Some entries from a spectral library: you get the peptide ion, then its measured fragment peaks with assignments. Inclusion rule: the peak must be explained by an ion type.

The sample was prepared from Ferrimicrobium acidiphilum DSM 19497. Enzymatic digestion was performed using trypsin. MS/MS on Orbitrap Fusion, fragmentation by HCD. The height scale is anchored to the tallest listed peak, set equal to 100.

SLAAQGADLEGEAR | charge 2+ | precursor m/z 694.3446
173.128 16 a2
201.123 21 b2
272.161 39 b3
432.222 14 y4
514.249 14 y10-H2O++
561.267 13 y5
674.353 19 y6
789.382 18 y7
860.414 18 y8
917.437 100 y9
1028.470 19 y10-NH3
1045.492 41 y10
1116.534 29 y11
1187.582 26 y12
ID confidence: very high

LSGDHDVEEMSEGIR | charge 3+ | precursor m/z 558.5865
173.127 10 a2
175.118 6 y1
189.086 3 internal SE-CO
201.122 9 b2
217.081 4 internal SE
259.091 4 internal EE
260.086 5 internal SGD
281.154 4 y5++
345.224 33 y3
346.672 4 y6++
397.144 4 internal SGDH
425.143 3 internal GDHD
427.187 4 b8++
474.266 28 y4
491.709 10 b9++
510.227 3 b5
552.584 3 precursor-H2O+++
561.298 100 y5
625.257 10 b6
651.291 9 y11++
674.325 3 y6-H2O
692.339 41 y6
696.335 3 a7
724.326 18 b7
728.312 9 y13-H2O++
737.317 22 y13++
771.828 24 y14-H2O++
780.834 60 y14++
803.372 4 y7-H2O
821.383 30 y7
853.368 28 b8
932.416 4 y8-H2O
950.425 16 y8
954.417 4 a9
964.398 6 b9-H2O
982.411 58 b9
1049.495 7 y9
1113.448 6 b10
1164.515 8 y10
ID confidence: very high

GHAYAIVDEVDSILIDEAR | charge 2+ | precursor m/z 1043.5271
167.093 6 a2
195.088 47 b2
246.156 7 y2
248.114 8 b3-H2O
266.125 56 b3
306.145 6 internal AYA
375.202 17 y3
401.193 6 a4
429.190 24 b4
472.233 7 a5
490.226 9 y4
500.229 57 b5
585.320 10 a6
603.309 8 y5
613.311 62 b6
712.380 29 b7
716.395 14 y6
827.410 13 b8
916.512 33 y8
956.450 16 b9
1031.535 26 y9
1130.602 22 y10
1170.545 7 b11
1259.645 31 y11
1374.676 78 y12
1473.747 100 y13
1483.744 8 b14
1586.832 60 y14
1657.863 43 y15
1820.925 30 y16
1821.926 40 y16 M+1
1891.966 26 y17
ID confidence: very high

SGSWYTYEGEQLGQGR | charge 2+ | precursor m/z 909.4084
159.092 25 imm. W
232.095 5 b3
232.141 7 y2
400.162 8 b4-H2O
417.221 15 y4
451.199 4 internal WYT
530.307 11 y5
563.224 4 b5-H2O
658.365 8 y6
664.271 6 b6-H2O
682.288 7 b6
787.409 8 y7
827.341 7 b7-H2O
844.430 57 y8
973.475 43 y9
1136.536 63 y10
1237.584 100 y11
1382.639 10 y12-H2O
1400.646 49 y12
ID confidence: very high

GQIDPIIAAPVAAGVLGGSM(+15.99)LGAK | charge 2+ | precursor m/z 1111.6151
183.150 9 internal PI-CO
186.088 17 b2
211.144 9 internal PI
299.173 6 b3
324.229 9 internal PII
326.170 8 internal IDP
353.217 7 internal IAAP
395.264 12 internal PIIA
439.256 6 internal IDPI
466.304 12 internal PIIAA
624.337 21 b6
672.372 8 y15++
736.365 18 y8
737.417 27 b7
808.463 13 b8
849.456 11 y9
879.495 20 b9
1005.544 20 y11
1076.580 17 y12
1147.619 12 y13
1279.741 39 y15-CH4SO
1343.737 100 y15
1414.770 37 y16
1485.822 39 y17
1598.901 16 y18
ID confidence: very high